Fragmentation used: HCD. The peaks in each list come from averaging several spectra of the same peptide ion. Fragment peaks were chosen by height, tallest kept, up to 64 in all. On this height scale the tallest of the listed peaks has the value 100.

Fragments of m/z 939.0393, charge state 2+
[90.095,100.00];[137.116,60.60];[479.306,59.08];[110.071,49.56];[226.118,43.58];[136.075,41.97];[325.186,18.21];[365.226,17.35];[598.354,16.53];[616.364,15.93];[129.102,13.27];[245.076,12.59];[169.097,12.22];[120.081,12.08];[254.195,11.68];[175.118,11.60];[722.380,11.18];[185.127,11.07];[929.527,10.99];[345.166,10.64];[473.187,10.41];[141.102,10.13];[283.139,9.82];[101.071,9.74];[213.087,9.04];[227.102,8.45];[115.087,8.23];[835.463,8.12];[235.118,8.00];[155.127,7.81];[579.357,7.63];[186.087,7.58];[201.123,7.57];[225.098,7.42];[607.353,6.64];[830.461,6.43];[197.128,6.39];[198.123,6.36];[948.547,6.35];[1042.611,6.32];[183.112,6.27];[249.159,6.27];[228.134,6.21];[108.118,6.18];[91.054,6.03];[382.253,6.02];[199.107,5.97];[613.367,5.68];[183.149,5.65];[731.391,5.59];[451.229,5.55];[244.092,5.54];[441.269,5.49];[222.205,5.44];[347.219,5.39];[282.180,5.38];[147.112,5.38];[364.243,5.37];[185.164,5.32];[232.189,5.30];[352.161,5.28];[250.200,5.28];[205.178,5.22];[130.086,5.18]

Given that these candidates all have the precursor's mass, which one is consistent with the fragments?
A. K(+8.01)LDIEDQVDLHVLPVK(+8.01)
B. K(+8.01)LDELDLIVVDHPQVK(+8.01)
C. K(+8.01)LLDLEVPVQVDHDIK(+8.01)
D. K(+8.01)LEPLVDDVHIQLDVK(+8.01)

B fits best.

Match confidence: 0.99
Marked peaks:
101.071  Q immonium
110.071  H immonium
137.116  y1-H2O
155.127  y1
222.205  a2
232.189  b2-H2O
250.200  b2
254.195  y2
325.186  internal-PQV
347.219  b3-H2O
352.161  internal-VDH
364.243  y3-H2O
365.226  b3
382.253  y3
441.269  internal-DLIV
451.229  internal-VVDH
473.187  internal-DELD
479.306  y4
579.357  a5
607.353  b5
616.364  y5
722.380  b6
731.391  y6
830.461  y7
835.463  b7
929.527  y8
948.547  b8
1042.611  y9